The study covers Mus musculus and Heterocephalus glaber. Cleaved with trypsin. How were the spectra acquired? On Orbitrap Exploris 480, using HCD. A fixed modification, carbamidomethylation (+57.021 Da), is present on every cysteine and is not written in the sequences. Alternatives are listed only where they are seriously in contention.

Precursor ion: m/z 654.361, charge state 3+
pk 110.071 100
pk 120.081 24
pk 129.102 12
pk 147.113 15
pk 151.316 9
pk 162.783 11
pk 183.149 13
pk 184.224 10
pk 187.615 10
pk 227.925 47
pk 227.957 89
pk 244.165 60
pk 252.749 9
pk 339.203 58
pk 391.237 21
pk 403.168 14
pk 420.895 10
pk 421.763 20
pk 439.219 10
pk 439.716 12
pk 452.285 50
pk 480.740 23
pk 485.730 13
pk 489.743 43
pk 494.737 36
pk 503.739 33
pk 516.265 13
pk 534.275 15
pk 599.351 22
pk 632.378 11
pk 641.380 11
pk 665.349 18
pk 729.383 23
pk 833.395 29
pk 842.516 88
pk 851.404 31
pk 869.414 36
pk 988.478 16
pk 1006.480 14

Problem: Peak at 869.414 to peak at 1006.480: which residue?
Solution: They sit 137.066 apart, and that matches histidine (H) (residue mass 137.059).

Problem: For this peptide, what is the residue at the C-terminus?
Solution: K = lysine.

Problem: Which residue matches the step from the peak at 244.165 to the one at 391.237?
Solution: The spacing of 147.072 matches phenylalanine (F), whose residue mass is 147.068.

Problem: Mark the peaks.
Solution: y1 (147.11), y2 (244.17), y3 (391.24), y5 (632.38), y7 (842.52), y7++ (421.76), b5 (534.28), b8 (869.41), b9 (1006.48), b9++ (503.74), b12++ (665.35), b13++ (729.38), y1-H2O (129.10), b4-H2O (403.17), b5-H2O (516.27), b8-H2O (851.40), b9-H2O (988.48), b9-H2O++ (494.74), internal PIQ (339.20), internal LPIQ (452.29), H immonium (110.07), F immonium (120.08)

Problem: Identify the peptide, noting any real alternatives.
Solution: EGPHIFTSHLPIQLFPK
Probability correct: 99%

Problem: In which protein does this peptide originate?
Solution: Sulfotransferase (LOC101704668, A0AAX6Q3V0, Heterocephalus glaber), residues 91 to 107 (other genes whose proteins hold it: 1).

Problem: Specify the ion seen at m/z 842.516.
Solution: The peak at m/z 842.516 is y7: the last 7 residues (PIQLFPK), charge 1+.

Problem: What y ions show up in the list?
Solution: y1, y2, y3, y5 and y7.